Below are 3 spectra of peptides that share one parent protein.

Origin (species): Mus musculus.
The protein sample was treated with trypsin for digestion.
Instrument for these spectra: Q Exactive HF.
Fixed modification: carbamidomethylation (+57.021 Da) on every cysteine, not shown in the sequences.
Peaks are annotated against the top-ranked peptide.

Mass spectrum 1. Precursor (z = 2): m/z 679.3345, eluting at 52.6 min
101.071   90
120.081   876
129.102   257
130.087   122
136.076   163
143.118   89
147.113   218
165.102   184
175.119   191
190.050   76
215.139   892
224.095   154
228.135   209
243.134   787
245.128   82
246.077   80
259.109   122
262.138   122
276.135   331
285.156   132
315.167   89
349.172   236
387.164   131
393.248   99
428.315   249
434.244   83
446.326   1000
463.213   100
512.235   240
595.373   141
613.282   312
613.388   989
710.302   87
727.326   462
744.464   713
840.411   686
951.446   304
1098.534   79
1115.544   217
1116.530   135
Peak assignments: 147.11 y1+ +K, 262.14 y2+ +D, 349.17 y3+ +S, 512.24 y4+ +Y, 613.28 y5+ +T, 727.33 y6+ +N, 840.41 y7+ +L, 1115.54 y9+ +FQ, 243.13 b2+ +IE, 129.10 y1-H2O+, 130.09 y1-NH3+, 710.30 y6-NH3+, 951.45 y8-NH3+, 215.14 a2+, 228.14 int LN, 276.14 int FQ, 101.07 imm. Q, 120.08 imm. F, 136.08 imm. Y
Assignment: IEFQLNTYSDK
Confidence in the match: secure, 99%

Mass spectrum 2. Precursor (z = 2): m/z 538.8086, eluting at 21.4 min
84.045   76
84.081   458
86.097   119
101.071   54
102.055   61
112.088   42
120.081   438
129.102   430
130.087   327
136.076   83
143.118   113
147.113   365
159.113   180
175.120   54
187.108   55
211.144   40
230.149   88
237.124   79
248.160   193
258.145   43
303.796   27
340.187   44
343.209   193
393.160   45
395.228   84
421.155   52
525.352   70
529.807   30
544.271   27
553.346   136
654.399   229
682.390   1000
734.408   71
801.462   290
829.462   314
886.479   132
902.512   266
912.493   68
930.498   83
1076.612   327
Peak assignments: 147.11 y1+ +K, 248.16 y2+ +T, 395.23 y3+ +F, 734.41 y6+ +PLE, 187.11 b2+ +SV, 343.21 b3+ +R, 553.35 b5+ +PL, 682.39 b6+ +E, 829.46 b7+ +F, 930.50 b8+ +T, 129.10 y1-H2O+, 130.09 y1-NH3+, 230.15 y2-H2O+, 912.49 b8-H2O+, 159.11 a2+, 525.35 a5+, 801.46 a7+, 902.51 a8+, 529.81 precursor-H2O++, 1076.61 precursor+, 211.14 int PL, 340.19 int PLE, 84.05 imm. E-H2O, 84.08 imm. K-NH3, 86.10 imm. L/I, 102.06 imm. E, 112.09 imm. R-NH3, 120.08 imm. F
Assignment: SVRPLEFTK
Confidence in the match: secure, 99%

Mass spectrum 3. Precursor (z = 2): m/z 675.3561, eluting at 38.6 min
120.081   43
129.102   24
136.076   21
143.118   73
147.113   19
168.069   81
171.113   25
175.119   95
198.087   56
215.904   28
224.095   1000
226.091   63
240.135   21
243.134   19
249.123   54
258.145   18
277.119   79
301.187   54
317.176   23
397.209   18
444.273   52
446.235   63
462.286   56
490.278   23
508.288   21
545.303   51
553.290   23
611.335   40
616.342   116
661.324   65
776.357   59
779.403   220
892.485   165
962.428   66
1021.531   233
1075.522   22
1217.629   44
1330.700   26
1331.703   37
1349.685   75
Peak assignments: 175.12 y1+ +R, 446.24 y4+ +GVD, 545.30 y5+ +V, 616.34 y6+ +A, 779.40 y7+ +Y, 892.49 y8+ +L, 1021.53 y9+ +E, 198.09 b3-H2O+, 240.14 int SGI-H2O, 258.15 int SGI, 136.08 imm. Y
Assignment: ASGIELYAVGVDR
Confidence in the match: secure, 99%

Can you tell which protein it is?
Matrilin-3 (Matn3, O35701).

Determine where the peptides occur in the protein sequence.
SVRPLEFTK (88-96), IEFQLNTYSDK (128-138), ASGIELYAVGVDR (207-219).

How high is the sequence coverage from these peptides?
7% (33 of 481 residues).